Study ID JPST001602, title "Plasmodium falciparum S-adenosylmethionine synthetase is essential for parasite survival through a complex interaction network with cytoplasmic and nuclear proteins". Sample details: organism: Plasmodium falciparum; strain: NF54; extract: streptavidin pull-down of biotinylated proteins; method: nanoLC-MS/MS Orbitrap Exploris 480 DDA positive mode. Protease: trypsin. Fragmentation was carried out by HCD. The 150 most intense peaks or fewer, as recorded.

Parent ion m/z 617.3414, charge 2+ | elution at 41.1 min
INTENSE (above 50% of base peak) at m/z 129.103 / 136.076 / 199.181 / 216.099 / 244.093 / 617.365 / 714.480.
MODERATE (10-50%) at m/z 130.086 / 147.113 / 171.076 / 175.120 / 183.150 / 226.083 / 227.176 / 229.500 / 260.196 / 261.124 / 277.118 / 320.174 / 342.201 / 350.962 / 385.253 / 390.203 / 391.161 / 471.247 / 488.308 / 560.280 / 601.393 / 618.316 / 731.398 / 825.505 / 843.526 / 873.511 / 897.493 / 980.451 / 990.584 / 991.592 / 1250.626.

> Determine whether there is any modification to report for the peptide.
No reportable modification.

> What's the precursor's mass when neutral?
With 1.00728 as the proton mass, (m/z − 1.00728) × 2 = 1232.668 Da.

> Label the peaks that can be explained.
{"147.113": "y1", "260.196": "y2", "488.308": "y4", "601.393": "y5", "714.480": "y6", "843.526": "y7", "990.584": "y8", "244.093": "b2", "391.161": "b3", "129.103": "y1-H2O", "130.086": "y1-NH3", "825.505": "y7-H2O", "226.083": "b2-H2O", "216.099": "a2", "199.181": "II-CO internal", "227.176": "II internal", "277.118": "EF internal", "342.201": "IID internal", "390.203": "FEI internal", "471.247": "EIID internal", "991.592": "y8 13C"}

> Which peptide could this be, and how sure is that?
1. NEFEIIDLIK 0.99

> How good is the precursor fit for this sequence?
That is an error of +2.4 ppm, since the calculated m/z is 617.3399.

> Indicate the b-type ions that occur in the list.
b2 and b3.

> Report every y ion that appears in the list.
y1, y2, y4, y5, y6, y7 and y8.

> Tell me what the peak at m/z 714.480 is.
Ion y6 is the peak at m/z 714.480: the last 6 residues (IIDLIK), charge 1+.